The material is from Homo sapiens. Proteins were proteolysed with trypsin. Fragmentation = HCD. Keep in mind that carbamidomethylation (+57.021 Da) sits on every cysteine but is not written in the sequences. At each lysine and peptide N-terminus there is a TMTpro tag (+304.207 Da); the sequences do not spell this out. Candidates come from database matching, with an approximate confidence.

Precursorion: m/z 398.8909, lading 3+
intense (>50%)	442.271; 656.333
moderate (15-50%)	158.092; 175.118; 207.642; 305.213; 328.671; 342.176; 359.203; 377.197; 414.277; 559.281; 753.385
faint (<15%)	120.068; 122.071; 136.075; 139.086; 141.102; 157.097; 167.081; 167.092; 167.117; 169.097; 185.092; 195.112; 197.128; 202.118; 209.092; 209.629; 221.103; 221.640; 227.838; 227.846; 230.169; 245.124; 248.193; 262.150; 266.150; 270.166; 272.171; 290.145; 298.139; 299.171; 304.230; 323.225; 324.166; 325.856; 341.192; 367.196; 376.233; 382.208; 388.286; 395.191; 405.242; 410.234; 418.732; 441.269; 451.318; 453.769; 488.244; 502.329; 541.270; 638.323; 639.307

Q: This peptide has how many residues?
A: Number of residues: 8.

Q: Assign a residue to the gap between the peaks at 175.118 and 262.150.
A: The residue mass of serine (S) is 87.032, which matches the gap of 87.032.

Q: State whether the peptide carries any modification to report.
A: None to report.

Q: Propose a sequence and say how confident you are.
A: {"HPPAEPSR": "99%"}

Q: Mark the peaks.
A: {"int. PA-28": 141.102, "int. PS-28": 157.097, "y1-17": 158.092, "int. PS-18": 167.081, "int. PP-28": 167.117, "int. PA": 169.097, "y1": 175.118, "int. PS": 185.092, "int. PP": 195.112, "b1^2+": 221.640, "y2-17": 245.124, "y2": 262.150, "int. PPA": 266.150, "b2^2+": 270.166, "int. PAE": 298.139, "cleaved tag": 305.213, "y6^2+": 328.671, "y3-18": 341.192, "y3-17": 342.176, "y3": 359.203, "y7^2+": 377.197, "int. PPAE": 395.191, "a1": 414.277, "b5^2+": 418.732, "b1": 442.271, "y4": 488.244, "y5-18": 541.270, "y5": 559.281, "y6-18": 638.323, "y6-17": 639.307, "y6": 656.333, "y7": 753.385}

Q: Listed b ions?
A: b1, b2 and b5.